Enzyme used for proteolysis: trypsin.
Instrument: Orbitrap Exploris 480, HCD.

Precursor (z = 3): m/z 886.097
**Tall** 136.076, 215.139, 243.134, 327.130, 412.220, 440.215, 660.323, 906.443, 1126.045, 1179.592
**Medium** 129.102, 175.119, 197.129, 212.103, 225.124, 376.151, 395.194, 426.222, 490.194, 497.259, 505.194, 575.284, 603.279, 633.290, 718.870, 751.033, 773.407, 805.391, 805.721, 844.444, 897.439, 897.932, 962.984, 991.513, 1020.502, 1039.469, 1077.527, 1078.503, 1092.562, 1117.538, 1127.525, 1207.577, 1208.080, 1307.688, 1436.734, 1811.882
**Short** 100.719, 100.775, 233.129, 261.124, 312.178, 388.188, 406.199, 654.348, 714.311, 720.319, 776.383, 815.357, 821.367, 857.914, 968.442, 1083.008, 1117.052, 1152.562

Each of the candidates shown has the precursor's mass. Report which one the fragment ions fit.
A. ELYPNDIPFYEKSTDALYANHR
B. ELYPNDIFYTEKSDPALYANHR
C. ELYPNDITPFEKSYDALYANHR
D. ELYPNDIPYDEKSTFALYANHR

D
b and y ions with a match: 17 for A, 16 for B, 16 for C and 25 for D.

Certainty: firm, 99%
Annotation: 175.12 -> y1; 312.18 -> y2; 426.22 -> y3; 497.26 -> y4; 660.32 -> y5; 773.41 -> y6; 844.44 -> y7; 991.51 -> y8; 1092.56 -> y9; 1179.59 -> y10; 1307.69 -> y11; 654.35 -> y11^2+; 1436.73 -> y12; 718.87 -> y12^2+; 776.38 -> y13^2+; 857.91 -> y14^2+; 1811.88 -> y15; 906.44 -> y15^2+; 962.98 -> y16^2+; 1020.50 -> y17^2+; 1077.53 -> y18^2+; 1126.05 -> y19^2+; 751.03 -> y19^3+; 1207.58 -> y20^2+; 805.39 -> y20^3+; 243.13 -> b2; 406.20 -> b3; 897.44 -> y15-H2O^2+; 1117.54 -> y19-NH3^2+; 225.12 -> b2-H2O; 388.19 -> b3-H2O; 714.31 -> b6-H2O; 215.14 -> a2; 212.10 -> int PN; 233.13 -> int YP-CO; 261.12 -> int YP; 327.13 -> int PND; 376.15 -> int PYD; 440.22 -> int PNDI; 490.19 -> int YPND; 505.19 -> int PYDE; 633.29 -> int PYDEK; 720.32 -> int PYDEKS; 136.08 -> Y immonium; 805.72 -> y20^3+ isotope; 1208.08 -> y20^2+ isotope